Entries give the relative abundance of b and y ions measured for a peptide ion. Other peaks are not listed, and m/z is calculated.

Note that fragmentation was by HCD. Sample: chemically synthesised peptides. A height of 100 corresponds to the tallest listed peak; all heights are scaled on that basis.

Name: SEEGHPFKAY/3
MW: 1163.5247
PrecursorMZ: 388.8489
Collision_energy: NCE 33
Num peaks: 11
182.081 100 y(1)
217.082 34 b(2)
253.118 26 y(2)
313.171 24 y(5)^2
381.213 58 y(3)
381.700 13 y(6)^2
410.211 8 y(7)^2
474.732 11 y(8)^2
528.282 23 y(4)
625.334 72 y(5)
819.415 2 y(7)

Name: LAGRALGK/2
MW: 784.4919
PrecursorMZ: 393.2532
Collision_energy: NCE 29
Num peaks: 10
147.113 51 y(1)
185.128 18 b(2)
204.134 19 y(2)
317.218 7 y(3)
336.711 23 y(7)^2
469.288 6 b(5)
582.372 13 b(6)
601.378 61 y(6)
639.394 29 b(7)
672.415 100 y(7)

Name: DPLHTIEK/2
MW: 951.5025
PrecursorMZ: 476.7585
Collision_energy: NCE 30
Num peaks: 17
147.113 27 y(1)
213.087 19 b(2)
276.155 13 y(2)
314.177 14 y(5)^2
326.171 6 b(3)
370.719 10 y(6)^2
389.239 10 y(3)
403.706 1 b(7)^2
419.245 100 y(7)^2
463.230 11 b(4)
490.287 25 y(4)
564.278 9 b(5)
627.346 66 y(5)
677.362 5 b(6)
740.430 30 y(6)
806.404 10 b(7)
837.483 2 y(7)